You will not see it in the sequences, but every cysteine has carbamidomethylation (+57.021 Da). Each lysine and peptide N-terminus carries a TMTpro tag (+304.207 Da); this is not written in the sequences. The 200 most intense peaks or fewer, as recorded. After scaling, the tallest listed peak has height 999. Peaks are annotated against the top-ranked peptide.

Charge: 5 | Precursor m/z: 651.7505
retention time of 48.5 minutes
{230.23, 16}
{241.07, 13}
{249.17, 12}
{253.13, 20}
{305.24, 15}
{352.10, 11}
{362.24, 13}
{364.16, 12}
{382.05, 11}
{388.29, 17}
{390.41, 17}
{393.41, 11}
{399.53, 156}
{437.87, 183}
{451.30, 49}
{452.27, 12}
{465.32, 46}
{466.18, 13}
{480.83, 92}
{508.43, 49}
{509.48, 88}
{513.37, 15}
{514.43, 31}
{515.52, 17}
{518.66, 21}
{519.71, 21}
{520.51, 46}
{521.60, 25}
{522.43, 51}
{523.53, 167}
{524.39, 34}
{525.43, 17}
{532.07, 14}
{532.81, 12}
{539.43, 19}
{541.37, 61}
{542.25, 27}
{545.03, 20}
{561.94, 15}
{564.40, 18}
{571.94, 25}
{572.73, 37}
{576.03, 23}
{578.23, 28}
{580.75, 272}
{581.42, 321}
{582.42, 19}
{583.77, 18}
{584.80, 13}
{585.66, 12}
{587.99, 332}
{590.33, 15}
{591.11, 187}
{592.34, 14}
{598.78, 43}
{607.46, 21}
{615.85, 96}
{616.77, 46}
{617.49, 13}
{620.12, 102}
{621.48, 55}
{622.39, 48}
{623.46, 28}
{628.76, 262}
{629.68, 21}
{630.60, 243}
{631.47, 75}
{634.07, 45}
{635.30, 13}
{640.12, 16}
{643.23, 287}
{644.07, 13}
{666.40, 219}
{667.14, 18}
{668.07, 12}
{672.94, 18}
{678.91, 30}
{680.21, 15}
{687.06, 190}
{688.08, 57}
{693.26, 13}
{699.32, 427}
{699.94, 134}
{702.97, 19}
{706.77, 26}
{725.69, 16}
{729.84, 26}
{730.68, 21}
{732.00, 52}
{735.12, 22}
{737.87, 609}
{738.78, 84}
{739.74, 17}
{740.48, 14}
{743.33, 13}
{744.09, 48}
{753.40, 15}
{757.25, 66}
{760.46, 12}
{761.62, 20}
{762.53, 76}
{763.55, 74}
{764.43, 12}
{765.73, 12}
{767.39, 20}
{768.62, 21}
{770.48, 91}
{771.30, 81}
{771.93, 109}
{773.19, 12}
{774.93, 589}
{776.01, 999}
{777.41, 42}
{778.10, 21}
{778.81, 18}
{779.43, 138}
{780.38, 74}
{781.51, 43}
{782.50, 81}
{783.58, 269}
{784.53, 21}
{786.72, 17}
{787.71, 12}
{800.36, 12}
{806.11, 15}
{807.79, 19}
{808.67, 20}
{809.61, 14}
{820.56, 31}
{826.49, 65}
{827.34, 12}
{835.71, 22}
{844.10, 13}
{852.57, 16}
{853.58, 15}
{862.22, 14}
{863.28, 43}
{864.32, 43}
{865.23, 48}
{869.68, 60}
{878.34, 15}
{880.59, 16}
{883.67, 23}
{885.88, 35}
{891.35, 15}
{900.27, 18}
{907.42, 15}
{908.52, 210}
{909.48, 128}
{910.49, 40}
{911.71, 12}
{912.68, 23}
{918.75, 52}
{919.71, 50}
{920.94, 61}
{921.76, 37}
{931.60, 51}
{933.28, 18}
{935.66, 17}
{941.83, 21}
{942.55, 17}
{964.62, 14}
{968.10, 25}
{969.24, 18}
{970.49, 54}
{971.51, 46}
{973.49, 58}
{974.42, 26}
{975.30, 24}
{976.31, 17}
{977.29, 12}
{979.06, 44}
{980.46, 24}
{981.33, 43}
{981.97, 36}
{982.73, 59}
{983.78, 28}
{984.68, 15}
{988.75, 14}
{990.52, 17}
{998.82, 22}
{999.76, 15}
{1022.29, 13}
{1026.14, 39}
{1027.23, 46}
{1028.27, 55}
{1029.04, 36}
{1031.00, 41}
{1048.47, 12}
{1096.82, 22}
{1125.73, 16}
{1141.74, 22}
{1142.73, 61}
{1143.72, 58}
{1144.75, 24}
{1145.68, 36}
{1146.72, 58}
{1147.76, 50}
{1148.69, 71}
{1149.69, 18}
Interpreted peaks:
737.87  y14+++
699.32  y13+++
580.75  b7++
628.76  y11+++
630.60  b8++
666.40  y12+++
908.52  b5+ or b13++
687.06  b9++
591.11  y10+++
523.53  b6++
779.43  b4+
780.38  b4+ iso1
508.43  y2+
451.30  y1+
465.32  b1+
607.46  y3+
466.18  b1+ iso1
452.27  y1+ iso1
Top hit: CGQEEHDVLLSNEEDRKVGK, near certain, 99%
Modified residues: only the fixed ones | Elemental formula: C119[13C]21H231N33[15N]6O46S | Calculated monoisotopic mass: 3253.7183 Da | Bonds covered: 10 of 19 | Residues whose order the peaks leave open: G2-E4, E5-H6, S11-K17

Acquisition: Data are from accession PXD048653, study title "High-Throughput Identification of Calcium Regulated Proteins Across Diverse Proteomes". The sample was taken from Homo sapiens. The sample: strain: HEK293T; material: cell lysate, soluble fraction after heating; treatment: thermal gradient 42-62 °C (PISA); fraction: 2. Cleaved with trypsin. The spectra come from Orbitrap Eclipse, and fragmentation was by CID. Fragment masses are of low resolution, good to about 0.5 m/z.